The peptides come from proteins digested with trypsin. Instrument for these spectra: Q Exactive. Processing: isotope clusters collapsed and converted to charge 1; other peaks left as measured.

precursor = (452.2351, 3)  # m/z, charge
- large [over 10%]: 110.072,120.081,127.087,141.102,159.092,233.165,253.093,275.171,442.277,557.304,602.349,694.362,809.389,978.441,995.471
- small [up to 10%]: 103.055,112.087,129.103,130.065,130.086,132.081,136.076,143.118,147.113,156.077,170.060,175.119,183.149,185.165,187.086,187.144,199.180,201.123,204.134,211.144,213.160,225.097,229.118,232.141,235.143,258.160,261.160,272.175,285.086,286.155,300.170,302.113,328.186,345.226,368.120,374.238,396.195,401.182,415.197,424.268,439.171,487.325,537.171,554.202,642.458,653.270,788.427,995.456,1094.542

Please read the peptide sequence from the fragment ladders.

Neutral mass 1353.683 Da (precursor m/z 452.2351, 3+).

y series | from C-terminus | start H2O + H+ (19.018):
y1 175.119: +156.101 = R
y2 232.141: +57.022 = G
y3 345.226: +113.085 = L/I
y4 442.277: +97.051 = P
y5 557.304: +115.027 = D
y6 694.362: +137.058 = H
y7 809.389: +115.027 = D
y8 995.471: +186.082 = W
y9 1094.542: +99.071 = V
Last y ion to whole peptide (MH+): 260.15 = perhaps F + L/I (order unknown)

Putting the steps together: {260.15}VWDHDPLGR. This is not a full sequence. L stands for leucine or isoleucine, which have the same mass.

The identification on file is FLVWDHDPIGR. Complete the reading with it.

Gap 260.15 -> FL (260.152)
Peptide mass: 1353.683 Da (calculated).

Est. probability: 99%
Peak assignments: Imm-H (110.072), Imm-R-NH3 (112.087), Imm-F (120.081), Imm-W (159.092), y1 (175.119), internal PI-CO (183.149), internal LV-CO (185.165), internal PI (211.144), internal LV (213.160), internal DH-CO (225.097), y2 (232.141), a2 (233.165), internal DH (253.093), internal VW-CO (258.160), b2 (261.160), internal VW (286.155), internal WD (302.113), y3 (345.226), internal DHD (368.120), y7-H2O(2+) (396.195), internal VWD (401.182), y4-H2O (424.268), internal WDH (439.171), y4 (442.277), internal WDHD (554.202), y5 (557.304), y6 (694.362), y7 (809.389), y8-NH3 (978.441), y8 (995.471), y9 (1094.542)